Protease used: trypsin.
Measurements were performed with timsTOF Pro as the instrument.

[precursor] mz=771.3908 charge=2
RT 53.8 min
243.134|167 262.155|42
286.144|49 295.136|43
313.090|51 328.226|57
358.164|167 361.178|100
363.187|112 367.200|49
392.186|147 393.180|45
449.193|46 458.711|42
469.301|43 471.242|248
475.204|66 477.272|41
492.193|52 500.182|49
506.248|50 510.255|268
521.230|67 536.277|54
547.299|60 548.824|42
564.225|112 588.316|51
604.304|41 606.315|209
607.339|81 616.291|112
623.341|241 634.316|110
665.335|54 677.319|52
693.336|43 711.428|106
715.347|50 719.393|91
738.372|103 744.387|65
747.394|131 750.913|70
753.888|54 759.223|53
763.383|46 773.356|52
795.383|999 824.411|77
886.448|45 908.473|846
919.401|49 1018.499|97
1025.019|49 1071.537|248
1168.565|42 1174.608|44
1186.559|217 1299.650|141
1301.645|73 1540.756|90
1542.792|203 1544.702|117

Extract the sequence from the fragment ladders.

Precursor neutral mass is 1540.767 Da (m/z 771.3908, charge state 2+).

Reading the y ions from the C-terminus, with water plus a proton (19.018) as the start:
y? 363.187: +344.169 = residues left unassigned
y? 510.255: +147.068 = F
y? 623.341: +113.086 = L/I
y? 738.372: +115.031 = D
y? 795.383: +57.011 = G
y? 908.473: +113.090 = L/I
y? 1071.537: +163.064 = Y
y? 1186.559: +115.022 = D
y? 1299.650: +113.091 = L/I
From the last y ion up to MH+: 242.12 = a gap, perhaps E + L/I, or K + N

b-ion ladder, read starting at the N-terminus, from a single proton (1.007):
b2 243.134: +242.127 = a gap, perhaps E + L/I, or K + N
b4 471.242: +228.108 = a gap, perhaps D + L/I, or E + V, or M + P
b5 634.316: +163.074 = Y
b6 747.394: +113.078 = L/I

These singly charged ions give only part of the sequence: <gap 242.127>LDYLGDLF<gap 344.169>. Read L as L or I.

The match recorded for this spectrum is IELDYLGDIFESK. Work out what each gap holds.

- IE: calculated 242.127, observed 242.127
- ESK: calculated 344.170, observed 344.169
The peptide's calculated mass is 1540.766 Da.

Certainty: 0.99
Labelled peaks: 363.187 -> y3, 510.255 -> y4, 623.341 -> y5, 738.372 -> y6, 795.383 -> y7, 908.473 -> y8, 1071.537 -> y9, 536.277 -> y9 2+, 1186.559 -> y10, 1299.650 -> y11, 243.134 -> b2, 471.242 -> b4, 634.316 -> b5, 747.394 -> b6, 606.315 -> y5-NH3, 361.178 -> y6-NH3 2+, 1168.565 -> y10-H2O, 616.291 -> b5-H2O, 328.226 -> a3, 719.393 -> a6, 358.164 -> ELD internal